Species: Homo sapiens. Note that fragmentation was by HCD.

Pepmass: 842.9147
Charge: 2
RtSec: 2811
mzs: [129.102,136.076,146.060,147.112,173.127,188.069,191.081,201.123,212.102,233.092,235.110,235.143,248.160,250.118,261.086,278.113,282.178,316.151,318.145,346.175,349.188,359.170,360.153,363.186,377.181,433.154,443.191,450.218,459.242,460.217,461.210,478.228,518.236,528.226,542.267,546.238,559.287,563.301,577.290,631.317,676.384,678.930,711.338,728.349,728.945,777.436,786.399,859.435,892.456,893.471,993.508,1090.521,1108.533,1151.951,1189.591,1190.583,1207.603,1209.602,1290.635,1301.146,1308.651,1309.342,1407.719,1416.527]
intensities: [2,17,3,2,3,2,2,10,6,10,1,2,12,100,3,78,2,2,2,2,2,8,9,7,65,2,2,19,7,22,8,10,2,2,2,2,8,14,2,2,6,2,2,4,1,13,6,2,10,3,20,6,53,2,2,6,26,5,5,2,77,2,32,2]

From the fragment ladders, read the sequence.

Since the precursor at m/z 842.9147 has charge 2+, its neutral mass is 1683.815 Da.

y ladder from the C-terminus, baseline water + proton = 19.018:
y1 147.112: +128.094 = K
y2 248.160: +101.048 = T
y3 363.186: +115.026 = D
y4 450.218: +87.032 = S
y5 563.301: +113.083 = L/I
y6 676.384: +113.083 = L/I
y7 777.436: +101.052 = T
y8 892.456: +115.020 = D
y9 993.508: +101.052 = T
y10 1108.533: +115.025 = D
y11 1207.603: +99.070 = V
y12 1308.651: +101.048 = T
y13 1407.719: +99.068 = V
How far from the last y ion to MH+? 277.10 = a gap consistent with N + Y

b ladder as read from the N-terminus, with a proton (1.007) as the base:
b2 278.113: +277.106 = a gap consistent with N + Y
b3 377.181: +99.068 = V
b4 478.228: +101.047 = T

So far the sequence reads <gap 277.106>VTVDTDTLLSDTK, with masses in place of the unread parts. I and L are not distinguished.

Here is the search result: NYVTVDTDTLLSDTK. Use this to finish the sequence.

NY accounts for the 277.106 gap (calc. 277.106).
Its calculated mass is 1683.820 Da, and the precursor gives 1683.815.

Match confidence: confident
Matched peaks:
* 129.102 = y1-H2O
* 136.076 = imm Y
* 147.112 = y1
* 173.127 = int. VT-CO
* 201.123 = int. VT
* 248.160 = y2
* 250.118 = a2
* 261.086 = b2-NH3
* 278.113 = b2
* 316.151 = int. TVD
* 349.188 = a3
* 359.170 = b3-H2O
* 360.153 = b3-NH3
* 363.186 = y3
* 377.181 = b3
* 433.154 = int. DTDT
* 450.218 = y4
* 460.217 = b4-H2O
* 478.228 = b4
* 559.287 = b5-H2O
* 563.301 = y5
* 676.384 = y6
* 777.436 = y7
* 892.456 = y8
* 993.508 = y9
* 1090.521 = y10-H2O
* 1108.533 = y10
* 1189.591 = y11-H2O
* 1190.583 = y11-NH3
* 1207.603 = y11
* 1290.635 = y12-H2O
* 1308.651 = y12
* 1407.719 = y13